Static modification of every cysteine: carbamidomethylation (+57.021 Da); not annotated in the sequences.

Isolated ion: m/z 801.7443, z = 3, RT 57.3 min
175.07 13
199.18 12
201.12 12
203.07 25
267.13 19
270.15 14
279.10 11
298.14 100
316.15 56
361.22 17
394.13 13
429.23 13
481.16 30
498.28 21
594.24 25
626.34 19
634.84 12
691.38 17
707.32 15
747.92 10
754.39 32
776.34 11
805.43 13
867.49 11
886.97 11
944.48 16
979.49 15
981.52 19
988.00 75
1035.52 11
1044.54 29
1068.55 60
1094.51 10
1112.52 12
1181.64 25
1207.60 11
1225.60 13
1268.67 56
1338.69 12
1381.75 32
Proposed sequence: DSLLSDYDILSLSNIQQHSVR 99%
Calculated mass: 2402.2078 Da; Cleavages seen: 17 of 20; Protein match: Disintegrin and metalloproteinase domain-containing protein 17 (ADAM17, P78536); Position in protein: 36-56; Organism: Homo sapiens; Neutral mass: 2402.211 Da; Residues the ladder does not order: D1-S2, S19-R21
Assigned peaks:
175.07: a2
201.12: internal SL
203.07: b2
279.10: internal DY
298.14: b3-H2O
316.15: b3
361.22: y3
394.13: internal DYD
429.23: b4
481.16: internal SDYD
498.28: y4
626.34: y5
634.84: y11^2
691.38: y12^2
747.92: y13^2
754.39: y6
776.34: b7-H2O
805.43: y14^2
867.49: y7
886.97: y15^2
944.48: y16^2
979.49: y17-NH3^2
981.52: y8
988.00: y17^2
1044.54: y18^2
1068.55: y9
1181.64: y10
1268.67: y11
1381.75: y12

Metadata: The biological source of the sample is Homo sapiens. Fragmentation type: HCD.